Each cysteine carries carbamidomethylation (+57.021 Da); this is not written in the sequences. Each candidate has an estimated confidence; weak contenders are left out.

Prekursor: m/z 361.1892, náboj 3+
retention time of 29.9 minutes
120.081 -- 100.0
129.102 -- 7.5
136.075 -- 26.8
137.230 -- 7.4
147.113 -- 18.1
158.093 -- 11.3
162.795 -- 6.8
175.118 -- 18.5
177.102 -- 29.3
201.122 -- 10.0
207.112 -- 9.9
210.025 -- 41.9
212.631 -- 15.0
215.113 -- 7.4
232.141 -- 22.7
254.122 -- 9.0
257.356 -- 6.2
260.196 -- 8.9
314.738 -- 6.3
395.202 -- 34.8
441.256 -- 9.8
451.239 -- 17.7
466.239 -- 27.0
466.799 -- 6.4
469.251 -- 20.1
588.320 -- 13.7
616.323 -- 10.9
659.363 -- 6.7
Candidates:
#1 NRPTFAYGR - 99%
Modified residues: none | Elemental formula: C48H72N16O13 | Mass error: -0.7 ppm | Explained intensity: 65% | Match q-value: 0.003 | Protein match: Hydrogenase-2 small chain (hybO, P69743) | Protein positions: 218-226 | Species: Escherichia coli | Stretches of unproven order: N1-T4
Ion assignments:
  175.118 y1
  232.141 y2
  395.202 y3
  466.239 y4
  469.251 b4
  616.323 b5
  158.093 y1-NH3
  215.113 y2-NH3
  254.122 b2-NH3
  451.239 b4-H2O
  441.256 a4
  588.320 a5
  120.081 Imm-F
  136.075 Imm-Y

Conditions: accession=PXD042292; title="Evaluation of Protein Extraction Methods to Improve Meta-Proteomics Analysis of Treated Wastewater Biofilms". The sample was digested using trypsin. MS/MS acquired on Q Exactive HF.